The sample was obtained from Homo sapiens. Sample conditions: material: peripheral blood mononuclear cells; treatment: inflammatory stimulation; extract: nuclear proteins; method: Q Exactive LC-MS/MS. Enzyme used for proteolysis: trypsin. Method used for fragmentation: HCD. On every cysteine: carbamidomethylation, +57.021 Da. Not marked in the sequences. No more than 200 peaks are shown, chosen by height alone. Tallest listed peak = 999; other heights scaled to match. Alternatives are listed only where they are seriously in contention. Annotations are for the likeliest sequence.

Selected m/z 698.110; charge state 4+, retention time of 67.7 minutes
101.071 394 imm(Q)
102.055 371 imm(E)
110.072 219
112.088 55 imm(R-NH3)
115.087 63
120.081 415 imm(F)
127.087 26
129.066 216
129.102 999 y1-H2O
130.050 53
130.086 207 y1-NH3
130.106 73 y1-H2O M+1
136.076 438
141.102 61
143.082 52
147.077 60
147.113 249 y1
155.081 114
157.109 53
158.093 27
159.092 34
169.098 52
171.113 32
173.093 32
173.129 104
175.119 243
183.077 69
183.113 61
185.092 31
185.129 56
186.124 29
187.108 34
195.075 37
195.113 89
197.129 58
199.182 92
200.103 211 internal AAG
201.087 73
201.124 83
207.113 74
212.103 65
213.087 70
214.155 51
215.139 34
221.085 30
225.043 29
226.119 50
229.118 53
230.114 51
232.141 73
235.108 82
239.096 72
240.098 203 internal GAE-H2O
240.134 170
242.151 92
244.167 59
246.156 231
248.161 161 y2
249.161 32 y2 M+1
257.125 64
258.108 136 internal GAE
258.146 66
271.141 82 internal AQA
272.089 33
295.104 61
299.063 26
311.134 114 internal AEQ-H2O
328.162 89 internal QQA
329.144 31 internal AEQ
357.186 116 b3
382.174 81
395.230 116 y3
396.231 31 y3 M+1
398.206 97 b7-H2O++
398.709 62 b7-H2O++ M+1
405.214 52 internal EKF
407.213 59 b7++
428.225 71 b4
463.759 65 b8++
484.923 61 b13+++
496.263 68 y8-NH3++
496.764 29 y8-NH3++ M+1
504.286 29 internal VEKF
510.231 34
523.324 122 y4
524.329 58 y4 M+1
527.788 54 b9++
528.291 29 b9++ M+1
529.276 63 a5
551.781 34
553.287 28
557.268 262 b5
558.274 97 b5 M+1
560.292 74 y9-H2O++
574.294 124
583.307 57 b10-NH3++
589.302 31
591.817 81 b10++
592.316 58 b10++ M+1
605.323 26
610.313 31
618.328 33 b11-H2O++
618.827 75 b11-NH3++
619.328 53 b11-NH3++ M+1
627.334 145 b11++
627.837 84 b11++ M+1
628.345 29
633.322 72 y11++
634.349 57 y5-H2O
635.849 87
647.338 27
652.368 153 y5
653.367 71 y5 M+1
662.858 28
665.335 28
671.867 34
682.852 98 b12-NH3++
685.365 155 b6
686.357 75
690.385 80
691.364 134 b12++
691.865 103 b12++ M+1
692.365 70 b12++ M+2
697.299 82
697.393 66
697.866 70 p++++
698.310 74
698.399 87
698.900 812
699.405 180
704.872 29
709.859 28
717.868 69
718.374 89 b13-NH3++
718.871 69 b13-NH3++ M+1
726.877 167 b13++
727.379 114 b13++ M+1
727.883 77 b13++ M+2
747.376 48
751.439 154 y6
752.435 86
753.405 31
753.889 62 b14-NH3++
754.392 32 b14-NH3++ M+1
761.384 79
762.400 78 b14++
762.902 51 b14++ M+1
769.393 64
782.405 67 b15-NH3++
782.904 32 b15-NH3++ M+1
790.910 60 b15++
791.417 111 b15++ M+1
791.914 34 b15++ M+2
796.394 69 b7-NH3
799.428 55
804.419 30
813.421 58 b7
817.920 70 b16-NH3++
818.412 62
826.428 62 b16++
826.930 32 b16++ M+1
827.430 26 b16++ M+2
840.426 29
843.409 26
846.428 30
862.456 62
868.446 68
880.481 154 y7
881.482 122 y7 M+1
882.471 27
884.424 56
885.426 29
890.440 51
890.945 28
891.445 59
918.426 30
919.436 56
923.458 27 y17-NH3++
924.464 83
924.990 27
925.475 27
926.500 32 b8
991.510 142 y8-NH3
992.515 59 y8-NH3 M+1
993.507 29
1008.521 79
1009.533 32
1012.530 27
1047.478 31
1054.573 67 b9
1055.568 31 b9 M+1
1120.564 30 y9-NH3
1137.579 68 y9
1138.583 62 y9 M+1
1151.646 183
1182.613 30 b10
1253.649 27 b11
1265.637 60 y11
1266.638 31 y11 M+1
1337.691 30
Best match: RAEAEKQLQQAQAAGAEQEVEKFTK at M+1 [probable, 90%]
Mods: none
Explained intensity: 55%
Bonds covered: 21 of 24
Protein: Flap endonuclease 1 (FEN1, P39748)
Protein positions: 104-128